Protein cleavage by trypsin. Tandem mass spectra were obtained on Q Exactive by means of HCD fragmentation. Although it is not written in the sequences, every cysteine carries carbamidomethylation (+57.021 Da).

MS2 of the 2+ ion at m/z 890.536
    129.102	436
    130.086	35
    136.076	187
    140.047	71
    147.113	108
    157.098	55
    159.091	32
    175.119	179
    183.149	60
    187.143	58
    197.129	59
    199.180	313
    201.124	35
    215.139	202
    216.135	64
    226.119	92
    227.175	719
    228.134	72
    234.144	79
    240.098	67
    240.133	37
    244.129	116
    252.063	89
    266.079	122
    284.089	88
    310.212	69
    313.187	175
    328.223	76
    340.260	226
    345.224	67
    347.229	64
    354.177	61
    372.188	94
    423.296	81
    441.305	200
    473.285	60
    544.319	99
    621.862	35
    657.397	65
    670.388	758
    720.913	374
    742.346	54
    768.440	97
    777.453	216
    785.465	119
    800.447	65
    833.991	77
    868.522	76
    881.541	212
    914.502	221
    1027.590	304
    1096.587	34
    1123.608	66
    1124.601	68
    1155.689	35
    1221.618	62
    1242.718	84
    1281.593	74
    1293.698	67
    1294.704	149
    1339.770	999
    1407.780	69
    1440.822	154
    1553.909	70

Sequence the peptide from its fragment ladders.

With m/z 890.536 and charge 2+, the precursor has a neutral mass of 1779.057 Da.

In the y series, reading runs from the C-terminus and begins at water plus a proton (19.018):
y1 175.119: +156.101 = R
y3 345.224: +170.105 = a gap that could be A + V, or G + L/I
y4 473.285: +128.061 = Q
y5 544.319: +71.034 = A
y6 657.397: +113.078 = L/I
y7 785.465: +128.068 = Q
y8 914.502: +129.037 = E
y9 1027.590: +113.088 = L/I
y10 1155.689: +128.099 = K
y11 1242.718: +87.029 = S
y12 1339.770: +97.052 = P
y13 1440.822: +101.052 = T
y14 1553.909: +113.087 = L/I
Remainder from the last y ion to MH+: 226.16 = a mass that would fit L/I + L/I

Reading the b ions from the N-terminus, with a proton (1.007) as the start:
b2 227.175: +226.168 = a mass that would fit L/I + L/I
b3 340.260: +113.085 = L/I
b4 441.305: +101.045 = T

The steps fix {226.168}LTPSKLEQLAQ{170.105}R, where a mass stands for residues that they leave open. Any L could be I.

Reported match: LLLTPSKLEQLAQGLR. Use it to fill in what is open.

LL weighs 226.168, for the gap of 226.168.
GL weighs 170.106, for the gap of 170.105.
The peptide's calculated mass is 1779.062 Da.

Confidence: firm, 99%
Peak labels: y1 (175.12); int. LT-CO (187.14); int. LT-H2O (197.13); a2 (199.18); int. LT (215.14); int. SK (216.14); b2 (227.18); int. LLT-H2O (310.21); int. PSK (313.19); int. LLT (328.22); b3 (340.26); y3 (345.22); b4-H2O (423.30); b4 (441.31); y4 (473.29); y5 (544.32); y11^2+ (621.86); y6 (657.40); y12^2+ (670.39); y13^2+ (720.91); y7-NH3 (768.44); y14^2+ (777.45); y7 (785.47); y15^2+ (833.99); p-H2O^2+ (881.54); y8 (914.50); y9 (1027.59); y10 (1155.69); y11 (1242.72); y12 (1339.77); y13 (1440.82); y14 (1553.91)